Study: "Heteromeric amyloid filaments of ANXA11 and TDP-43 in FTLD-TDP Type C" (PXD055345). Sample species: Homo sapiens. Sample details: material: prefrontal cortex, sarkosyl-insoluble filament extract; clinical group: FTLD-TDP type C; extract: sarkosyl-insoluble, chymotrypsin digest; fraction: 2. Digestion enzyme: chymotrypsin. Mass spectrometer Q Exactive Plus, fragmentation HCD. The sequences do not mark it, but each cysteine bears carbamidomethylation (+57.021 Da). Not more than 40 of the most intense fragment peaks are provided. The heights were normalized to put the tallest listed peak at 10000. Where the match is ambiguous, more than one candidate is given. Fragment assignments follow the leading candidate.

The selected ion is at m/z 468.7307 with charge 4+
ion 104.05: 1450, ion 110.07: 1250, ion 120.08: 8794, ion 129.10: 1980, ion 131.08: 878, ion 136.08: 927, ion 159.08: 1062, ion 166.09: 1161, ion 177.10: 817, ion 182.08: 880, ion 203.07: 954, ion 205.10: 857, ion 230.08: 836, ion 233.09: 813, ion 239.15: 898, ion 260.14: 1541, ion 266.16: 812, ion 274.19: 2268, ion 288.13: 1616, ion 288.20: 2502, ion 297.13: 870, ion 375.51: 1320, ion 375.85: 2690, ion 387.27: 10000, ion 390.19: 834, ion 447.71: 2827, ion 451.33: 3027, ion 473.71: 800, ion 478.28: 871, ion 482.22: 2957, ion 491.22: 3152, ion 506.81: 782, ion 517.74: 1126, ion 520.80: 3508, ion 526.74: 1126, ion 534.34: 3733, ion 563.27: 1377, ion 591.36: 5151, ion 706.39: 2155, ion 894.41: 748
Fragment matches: 288.20 [y2] | 387.27 [y3] | 534.34 [y4] | 591.36 [y5] | 706.39 [y6] | 266.16 [b2] | 177.10 [b3^2] | 390.19 [b8^2] | 894.41 [b9] | 447.71 [b9^2] | 491.22 [b10^2] | 526.74 [b11^2] | 482.22 [b10-H2O^2] | 517.74 [b11-H2O^2] | 131.08 [internal-SA-CO] | 159.08 [internal-SA] | 203.07 [internal-DS] | 205.10 [internal-GF] | 230.08 [internal-ND] | 110.07 [immonium H] | 120.08 [immonium F]
Proposed sequence: KHSGPNSADSANDGFVRL (prob. 0.99)
Elemental formula: C78H122N26O28
Precursor error: +0.8 ppm
Share of listed intensity explained: 65%
Bond coverage: 11 of 17
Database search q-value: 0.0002
Protein: Heterogeneous nuclear ribonucleoprotein F (HNRNPF, P52597)
Residues: 98-115
Measured neutral mass: 1870.894 Da